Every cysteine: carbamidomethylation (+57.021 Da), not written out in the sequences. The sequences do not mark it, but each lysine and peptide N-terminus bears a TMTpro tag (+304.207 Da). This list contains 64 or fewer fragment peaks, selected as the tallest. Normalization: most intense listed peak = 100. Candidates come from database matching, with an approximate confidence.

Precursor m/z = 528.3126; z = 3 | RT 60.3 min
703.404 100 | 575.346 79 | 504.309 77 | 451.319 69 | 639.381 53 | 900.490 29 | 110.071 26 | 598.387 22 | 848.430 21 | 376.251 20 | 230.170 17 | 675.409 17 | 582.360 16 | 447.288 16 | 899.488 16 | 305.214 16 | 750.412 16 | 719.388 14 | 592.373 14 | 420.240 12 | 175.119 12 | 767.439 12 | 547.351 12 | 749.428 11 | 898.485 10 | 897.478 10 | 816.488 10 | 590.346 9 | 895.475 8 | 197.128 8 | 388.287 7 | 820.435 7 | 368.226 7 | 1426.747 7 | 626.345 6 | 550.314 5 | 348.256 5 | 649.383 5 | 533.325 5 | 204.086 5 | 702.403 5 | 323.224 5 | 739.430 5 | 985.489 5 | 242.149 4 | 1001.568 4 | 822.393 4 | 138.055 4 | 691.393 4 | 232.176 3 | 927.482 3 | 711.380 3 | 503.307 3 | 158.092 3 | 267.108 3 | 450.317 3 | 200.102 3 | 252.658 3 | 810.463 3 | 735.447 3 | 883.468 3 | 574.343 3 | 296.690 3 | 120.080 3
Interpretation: AAGAQIQGMK, probability 99%
Mods: only the fixed ones
Molecular formula: C56[13C]14H121N15[15N]4O19S
Theoretical neutral mass: 1581.9158 Da
Error: +0.1 ppm
Matched intensity: 60%
Labelled peaks: b5+ at 703.404, b4+ at 575.346, b3+ at 504.309, y1+ at 451.319, y3+ at 639.381, b1+ at 376.251, a5+ at 675.409, y2+ at 582.360, b2+ at 447.288, whole tag at 305.214, y4-NH3+ at 750.412, y4+ at 767.439, a4+ at 547.351, y4-H2O+ at 749.428, b6+ at 816.488, a1+ at 348.256, internal QI at 242.149, b8+ at 1001.568, internal AQ at 200.102
Looks chimeric with: DLGEEHFK [z=3] - b2+ at 533.325, b3+ at 590.346, y2+ at 598.387, b4+ at 719.388, y3+ at 735.447, b5+ at 848.430, b6+ at 985.489

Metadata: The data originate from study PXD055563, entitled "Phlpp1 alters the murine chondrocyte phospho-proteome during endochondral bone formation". organism=Mus musculus. Recorded for this sample: material: chondrocytes; extract: total protein (unenriched); fraction: 10. The peptides result from digestion with trypsin. Instrument used: Orbitrap Fusion Lumos.